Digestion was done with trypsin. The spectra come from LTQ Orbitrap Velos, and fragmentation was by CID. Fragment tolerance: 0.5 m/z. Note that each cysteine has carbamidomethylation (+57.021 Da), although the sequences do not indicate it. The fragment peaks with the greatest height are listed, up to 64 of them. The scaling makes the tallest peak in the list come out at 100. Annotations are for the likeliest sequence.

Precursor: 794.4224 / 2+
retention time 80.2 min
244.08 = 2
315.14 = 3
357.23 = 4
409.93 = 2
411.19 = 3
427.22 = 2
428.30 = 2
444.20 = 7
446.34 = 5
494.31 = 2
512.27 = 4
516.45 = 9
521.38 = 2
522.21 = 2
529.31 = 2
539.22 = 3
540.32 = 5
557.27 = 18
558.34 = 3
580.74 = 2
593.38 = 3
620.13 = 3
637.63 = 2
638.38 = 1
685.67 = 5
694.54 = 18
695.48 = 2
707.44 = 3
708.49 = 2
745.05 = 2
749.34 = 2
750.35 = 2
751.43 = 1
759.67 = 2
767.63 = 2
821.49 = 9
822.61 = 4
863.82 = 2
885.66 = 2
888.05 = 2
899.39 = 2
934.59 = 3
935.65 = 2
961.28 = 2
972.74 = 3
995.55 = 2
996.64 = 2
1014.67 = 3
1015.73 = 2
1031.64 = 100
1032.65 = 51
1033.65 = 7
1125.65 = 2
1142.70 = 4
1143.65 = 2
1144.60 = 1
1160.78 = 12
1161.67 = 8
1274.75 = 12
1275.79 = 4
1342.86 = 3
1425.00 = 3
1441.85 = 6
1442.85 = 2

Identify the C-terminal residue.
Lysine (K).

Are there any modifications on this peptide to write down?
No, none.

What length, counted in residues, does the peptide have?
Its length is 14 residues.

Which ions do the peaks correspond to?
446.34 (y4); 593.38 (y5); 707.44 (y6); 821.49 (y7); 934.59 (y8); 1031.64 (y9); 516.45 (y9++); 1160.78 (y10); 1274.75 (y11); 694.54 (y12++); 557.27 (b5); 995.55 (b9); 1342.86 (b12); 1441.85 (b13); 1014.67 (y9-NH3); 539.22 (b5-H2O); 540.32 (b5-NH3); 529.31 (a5); 558.34 (b5 iso1); 822.61 (y7 iso1); 1015.73 (y9-NH3 iso1); 1032.65 (y9 iso1); 1161.67 (y10 iso1); 1275.79 (y11 iso1); 1442.85 (b13 iso1)

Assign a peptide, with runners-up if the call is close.
AEINEPLNNFSLVK (99%)

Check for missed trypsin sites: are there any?
The peptide contains none.

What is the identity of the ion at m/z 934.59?
The peak at m/z 934.59 is the ion y8, which here means the last 8 residues (LNNFSLVK), charge 1+.

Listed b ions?
b5, b9, b12 and b13.